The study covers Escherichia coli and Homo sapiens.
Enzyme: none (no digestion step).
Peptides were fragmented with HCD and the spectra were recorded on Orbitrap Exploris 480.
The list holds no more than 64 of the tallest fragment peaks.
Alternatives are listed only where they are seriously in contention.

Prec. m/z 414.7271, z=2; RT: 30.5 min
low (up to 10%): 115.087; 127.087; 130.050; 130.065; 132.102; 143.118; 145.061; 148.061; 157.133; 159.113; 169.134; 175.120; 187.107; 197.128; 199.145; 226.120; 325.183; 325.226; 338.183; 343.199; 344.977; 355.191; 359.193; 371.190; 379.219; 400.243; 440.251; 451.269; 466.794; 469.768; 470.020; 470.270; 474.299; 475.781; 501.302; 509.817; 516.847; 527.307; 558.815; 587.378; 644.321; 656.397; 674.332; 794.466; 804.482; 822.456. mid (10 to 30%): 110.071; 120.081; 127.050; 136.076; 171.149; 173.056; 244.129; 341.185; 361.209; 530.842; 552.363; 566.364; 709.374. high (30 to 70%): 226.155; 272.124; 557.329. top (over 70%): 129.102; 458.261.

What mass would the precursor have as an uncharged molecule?
Taking the proton mass 1.00728 off the m/z and then multiplying by 2 gives 827.440 Da.

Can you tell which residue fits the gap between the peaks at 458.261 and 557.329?
Difference 99.068, in line with valine (V) (residue mass 99.068).

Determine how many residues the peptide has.
It has 8 residues.

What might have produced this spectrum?
GDVVPKDV, 98%

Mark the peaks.
- a2, 145.061
- b2, 173.056
- a3, 244.129
- b3, 272.124
- internal VPK, 325.226
- internal PKD, 341.185
- y3-H2O, 343.199
- y3, 361.209
- b4, 371.190
- y4-H2O, 440.251
- y4, 458.261
- y5, 557.329
- y6, 656.397

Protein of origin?
Tubulin alpha-1A chain (TUBA1A, Q71U36, Homo sapiens), residues 321 to 328 (other genes whose proteins hold it: 6).

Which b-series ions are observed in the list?
b2, b3 and b4.

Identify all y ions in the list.
y3, y4, y5 and y6.

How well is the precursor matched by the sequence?
The calculated m/z is 414.7267, so the error is +0.9 ppm.